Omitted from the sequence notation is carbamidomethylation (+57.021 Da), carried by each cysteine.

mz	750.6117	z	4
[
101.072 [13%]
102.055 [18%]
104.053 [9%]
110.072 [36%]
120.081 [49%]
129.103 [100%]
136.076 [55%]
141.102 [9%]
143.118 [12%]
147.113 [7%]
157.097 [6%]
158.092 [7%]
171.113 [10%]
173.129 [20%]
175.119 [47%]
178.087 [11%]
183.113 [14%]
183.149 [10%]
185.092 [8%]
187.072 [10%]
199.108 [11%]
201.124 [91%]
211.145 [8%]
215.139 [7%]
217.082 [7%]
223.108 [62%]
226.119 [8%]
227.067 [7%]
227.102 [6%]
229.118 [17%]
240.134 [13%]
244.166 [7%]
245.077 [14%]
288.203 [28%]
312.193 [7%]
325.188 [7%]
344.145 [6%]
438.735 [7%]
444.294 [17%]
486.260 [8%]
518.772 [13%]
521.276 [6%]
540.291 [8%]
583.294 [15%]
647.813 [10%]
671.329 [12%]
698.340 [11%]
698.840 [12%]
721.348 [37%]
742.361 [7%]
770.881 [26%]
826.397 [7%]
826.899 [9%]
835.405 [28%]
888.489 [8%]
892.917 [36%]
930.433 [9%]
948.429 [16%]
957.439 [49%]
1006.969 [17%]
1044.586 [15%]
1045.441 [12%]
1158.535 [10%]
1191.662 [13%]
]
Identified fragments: y1 +R (175.119) | y4 +IGV (444.294) | y8++ (518.772) | y9++ +E (583.294) | y10++ +E (647.813) | y11++ +F (721.348) | y12++ +V (770.881) | y13++ +E (835.405) | y14++ +D (892.917) | y15++ +E (957.439) | y16++ +V (1006.969) | b2 +DL (229.118) | b4 +KE (486.260) | y1-NH3 (158.092) | y13-H2O++ (826.397) | y15-H2O++ (948.429) | a2 (201.124) | internal-GV-CO (129.103) | internal-IG-CO (143.118) | internal-GV (157.097) | internal-IG (171.113) | internal-ED-CO (217.082) | internal-ED-H2O (227.067) | internal-ED (245.077) | internal-VED (344.145) | immonium Q (101.072) | immonium E (102.055) | immonium M (104.053) | immonium F (120.081) | y13-H2O++ 13C (826.899)
Sequence: DLKEKMNQVEDEVFEEFCREIGVR
Estimated confidence: 0.99
Modifications: only the fixed ones
Calculated mass: 2998.4165 Da
Mass error: +0.4 ppm
Protein's organism: Homo sapiens
Measured neutral mass: 2998.418 Da
Residues the ladder does not order: D1-L2, K3-E4, K5-Q8, F17-E20, I21-V23
Likely also present: SYPSLTTKVEESGEHVILGTGELYLDCVMHDLR, charge 5, m/z 750.57; its peaks: y2 (288.203) | y4 (540.291) | y5 (671.329) | y7 (930.433) | y9 (1158.535)

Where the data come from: In terms of species, the sample is from Homo sapiens. Conditions of this sample: material: peripheral blood mononuclear cells; treatment: inflammatory stimulation; extract: nuclear proteins; method: Q Exactive LC-MS/MS. Protein cleavage by trypsin. These are HCD spectra.